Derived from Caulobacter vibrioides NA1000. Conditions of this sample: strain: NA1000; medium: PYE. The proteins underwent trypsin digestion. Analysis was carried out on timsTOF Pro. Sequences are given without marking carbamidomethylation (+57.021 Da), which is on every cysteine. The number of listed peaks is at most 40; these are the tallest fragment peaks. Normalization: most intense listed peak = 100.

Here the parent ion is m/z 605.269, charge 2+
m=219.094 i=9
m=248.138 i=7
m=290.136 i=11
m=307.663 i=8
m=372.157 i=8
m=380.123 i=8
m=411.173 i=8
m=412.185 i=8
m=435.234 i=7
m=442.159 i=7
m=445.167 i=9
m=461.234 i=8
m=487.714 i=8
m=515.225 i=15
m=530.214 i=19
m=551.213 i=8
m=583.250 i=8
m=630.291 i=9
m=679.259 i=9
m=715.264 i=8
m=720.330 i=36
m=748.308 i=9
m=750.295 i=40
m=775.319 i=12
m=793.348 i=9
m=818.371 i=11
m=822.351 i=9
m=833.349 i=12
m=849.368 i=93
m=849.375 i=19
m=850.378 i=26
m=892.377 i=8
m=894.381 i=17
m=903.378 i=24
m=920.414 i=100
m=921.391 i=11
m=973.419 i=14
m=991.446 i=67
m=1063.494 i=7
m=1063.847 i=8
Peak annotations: 920.414 [b10], 991.446 [b11], 720.330 [b8], 903.378 [b10-17], 849.375 [b9], 290.136 [y3], 219.094 [y2], 748.308 [y8]
Match: VAAGYSGNEAAAE
Assignment confidence: 0.70